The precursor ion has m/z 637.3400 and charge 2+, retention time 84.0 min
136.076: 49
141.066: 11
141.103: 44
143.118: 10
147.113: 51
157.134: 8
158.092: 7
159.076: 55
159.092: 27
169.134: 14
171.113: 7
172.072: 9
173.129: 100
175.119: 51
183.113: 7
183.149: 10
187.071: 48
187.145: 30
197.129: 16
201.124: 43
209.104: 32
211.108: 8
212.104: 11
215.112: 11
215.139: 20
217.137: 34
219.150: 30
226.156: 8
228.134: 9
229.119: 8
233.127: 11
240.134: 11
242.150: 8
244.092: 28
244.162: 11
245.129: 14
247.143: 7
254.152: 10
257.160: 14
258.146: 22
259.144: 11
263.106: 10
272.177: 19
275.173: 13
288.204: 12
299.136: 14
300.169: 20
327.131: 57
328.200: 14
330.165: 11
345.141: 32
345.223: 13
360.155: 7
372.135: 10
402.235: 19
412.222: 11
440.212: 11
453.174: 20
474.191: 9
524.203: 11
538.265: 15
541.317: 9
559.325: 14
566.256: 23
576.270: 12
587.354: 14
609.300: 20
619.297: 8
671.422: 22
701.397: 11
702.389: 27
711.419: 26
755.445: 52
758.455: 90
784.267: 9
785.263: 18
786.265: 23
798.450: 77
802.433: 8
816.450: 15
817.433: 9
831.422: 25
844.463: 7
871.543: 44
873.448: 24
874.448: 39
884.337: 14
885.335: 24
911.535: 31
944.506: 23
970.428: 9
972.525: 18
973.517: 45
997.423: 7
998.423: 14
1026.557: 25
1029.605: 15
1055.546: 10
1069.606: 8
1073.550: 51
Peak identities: 175.119 -> y1, 288.204 -> y2, 345.223 -> y3, 587.354 -> y5, 831.422 -> y7, 944.506 -> y8, 1073.550 -> y9, 201.124 -> b2, 330.165 -> b3, 158.092 -> y1-NH3, 328.200 -> y3-NH3, 1055.546 -> y9-H2O, 183.113 -> b2-H2O, 173.129 -> a2
Leading candidate: TVELEDLEGIR
Confidence: strong
Molecular formula: C54H92N14O21
Precursor mass error: +7.3 ppm
Cleavages seen: 7 of 10
Taxon: Bombyx mori
Observed mass: 1272.665 Da
Order not shown by the fragments: T1-V2, E5-D6, L7-E8

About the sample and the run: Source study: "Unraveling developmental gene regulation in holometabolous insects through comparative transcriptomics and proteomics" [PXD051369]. Taxonomy: Bombyx mori. Experimental condition: material: whole animal; time: pupa, day 3 post-pupation; stage: pupa. Proteolytic enzyme: trypsin. The mass spectrometer used was Orbitrap Exploris 480, with HCD as the fragmentation method.